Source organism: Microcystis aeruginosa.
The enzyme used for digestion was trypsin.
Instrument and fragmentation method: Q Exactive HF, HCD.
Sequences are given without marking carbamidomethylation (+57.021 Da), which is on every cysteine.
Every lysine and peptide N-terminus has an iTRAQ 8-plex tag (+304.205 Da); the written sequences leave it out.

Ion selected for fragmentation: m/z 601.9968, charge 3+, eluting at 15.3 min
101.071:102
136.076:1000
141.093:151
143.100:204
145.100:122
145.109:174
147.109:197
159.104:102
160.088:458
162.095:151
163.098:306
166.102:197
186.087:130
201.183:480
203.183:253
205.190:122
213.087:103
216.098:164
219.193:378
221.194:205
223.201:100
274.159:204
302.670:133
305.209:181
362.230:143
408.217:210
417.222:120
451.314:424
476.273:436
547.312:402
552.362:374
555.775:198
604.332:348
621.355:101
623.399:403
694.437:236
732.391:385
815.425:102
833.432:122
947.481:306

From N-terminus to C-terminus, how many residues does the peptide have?
Length: 12 residues.

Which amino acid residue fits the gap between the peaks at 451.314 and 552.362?
The difference is 101.048, which corresponds to threonine (T), residue mass 101.048.

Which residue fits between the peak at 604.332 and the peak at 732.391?
For a gap of 128.059, the match is glutamine (Q), with residue mass 128.059.

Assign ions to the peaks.
451.314 [y1+]; 552.362 [y2+]; 623.399 [y3+]; 694.437 [y4+]; 362.230 [b1+]; 476.273 [b2+]; 547.312 [b3+]; 604.332 [b4+]; 732.391 [b5+]; 833.432 [b6+]; 947.481 [b7+]; 815.425 [b6-H2O+]; 186.087 [internal-NA]; 216.098 [internal-TN]; 101.071 [immonium Q]; 136.076 [immonium Y]; 305.209 [intact tag]

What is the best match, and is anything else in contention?
GNAGQTNYAATK
Chance of being right: 0.99
Lower-ranked matches: -

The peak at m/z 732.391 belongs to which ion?
At m/z 732.391 the ion is b5+, which denotes the first 5 residues (GNAGQ), charge 1+.

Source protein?
PHA-specific acetoacetyl-CoA reductase (phaB, B0JWU0), residues 138 to 149.

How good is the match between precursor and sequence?
Against the calculated m/z of 601.9985, the error is -2.8 ppm.

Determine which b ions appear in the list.
b1, b2, b3, b4, b5, b6 and b7.